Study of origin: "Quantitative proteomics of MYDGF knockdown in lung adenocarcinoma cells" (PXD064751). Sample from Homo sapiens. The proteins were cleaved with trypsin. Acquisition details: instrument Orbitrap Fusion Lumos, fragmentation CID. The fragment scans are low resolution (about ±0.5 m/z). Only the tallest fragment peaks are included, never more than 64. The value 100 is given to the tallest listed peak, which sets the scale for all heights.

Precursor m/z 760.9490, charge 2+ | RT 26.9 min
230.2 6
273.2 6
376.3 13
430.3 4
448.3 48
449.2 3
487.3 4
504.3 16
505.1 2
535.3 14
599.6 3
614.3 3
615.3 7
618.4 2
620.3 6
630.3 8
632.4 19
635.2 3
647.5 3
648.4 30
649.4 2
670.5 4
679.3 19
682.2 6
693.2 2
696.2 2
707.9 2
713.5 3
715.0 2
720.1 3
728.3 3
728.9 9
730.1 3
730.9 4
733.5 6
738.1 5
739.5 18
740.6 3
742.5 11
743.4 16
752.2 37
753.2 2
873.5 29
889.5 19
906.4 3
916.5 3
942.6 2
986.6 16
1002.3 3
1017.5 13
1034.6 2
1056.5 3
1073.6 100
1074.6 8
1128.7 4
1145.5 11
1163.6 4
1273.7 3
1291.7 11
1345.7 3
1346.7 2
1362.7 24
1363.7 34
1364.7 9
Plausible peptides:
- [TMT6plex]-W[Dioxidation]SLLQQQK[TMT6plex] 90%
Modified residues: a TMT 6/10/11-plex tag on the N-terminus, dioxidation on W1 and a TMT 6/10/11-plex tag on K8; Calculated monoisotopic mass: 1519.8764 Da; Mass error: +4.6 ppm; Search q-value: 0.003; Protein: Keratin, type II cytoskeletal 8 (KRT8, P05787); Protein positions: 123-130; Measured neutral mass: 1519.883 Da; Residues whose order the peaks leave open: L4-Q5
Peak labels: y1 +K[TMT6plex] 376.3, y2 +Q 504.3, y3 +Q 632.4, y5 +LQ 873.5, y6 +L 986.6, y7 +S 1073.6, b1 +[TMT6plex]-W[Dioxidation] 448.3, b2 +S 535.3, b3 +L 648.4, b5 +LQ 889.5, b6 +Q 1017.5, b7 +Q 1145.5, y2-NH3 487.3, y3-H2O 614.3, y3-NH3 615.3, y7-NH3 1056.5, b3-H2O 630.3, b7-NH3 1128.7, a3 620.3, a4 733.5, b4-H2O or y4-NH3 743.4, precursor-H2O++ 752.2, b1 isotope 449.2, y2 isotope 505.1, b3 isotope 649.4, y7 isotope 1074.6